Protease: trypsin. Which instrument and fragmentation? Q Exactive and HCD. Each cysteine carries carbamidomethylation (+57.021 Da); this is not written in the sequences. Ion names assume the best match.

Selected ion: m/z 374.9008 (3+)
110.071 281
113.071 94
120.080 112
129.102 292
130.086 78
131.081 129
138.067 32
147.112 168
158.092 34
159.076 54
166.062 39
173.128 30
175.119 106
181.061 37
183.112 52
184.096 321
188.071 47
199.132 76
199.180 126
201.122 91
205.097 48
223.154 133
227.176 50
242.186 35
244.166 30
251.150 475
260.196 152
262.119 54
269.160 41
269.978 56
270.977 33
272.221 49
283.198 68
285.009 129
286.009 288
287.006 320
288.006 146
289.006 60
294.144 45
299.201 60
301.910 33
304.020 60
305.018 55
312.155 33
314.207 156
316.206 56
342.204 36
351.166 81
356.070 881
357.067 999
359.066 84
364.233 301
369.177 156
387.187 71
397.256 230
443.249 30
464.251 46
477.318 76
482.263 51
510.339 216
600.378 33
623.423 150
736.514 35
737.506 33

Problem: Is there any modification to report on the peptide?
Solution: Negative.

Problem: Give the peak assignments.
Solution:
147.112 → y1
260.196 → y2
510.339 → y4
623.423 → y5
736.514 → y6
387.187 → b4
129.102 → y1-H2O
130.086 → y1-NH3
242.186 → y2-H2O
369.177 → b4-H2O
482.263 → b5-H2O
244.166 → a3
110.071 → H immonium

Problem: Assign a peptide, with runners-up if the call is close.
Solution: AISDLLHLIK - 98%

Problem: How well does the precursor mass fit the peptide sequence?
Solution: Taking 374.9009 as the calculated m/z, the error equals -0.2 ppm.

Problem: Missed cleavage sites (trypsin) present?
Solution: No site was missed.

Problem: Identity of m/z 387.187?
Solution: The peak at m/z 387.187 is assigned to b4, which represents the first 4 residues (AISD), charge 1+.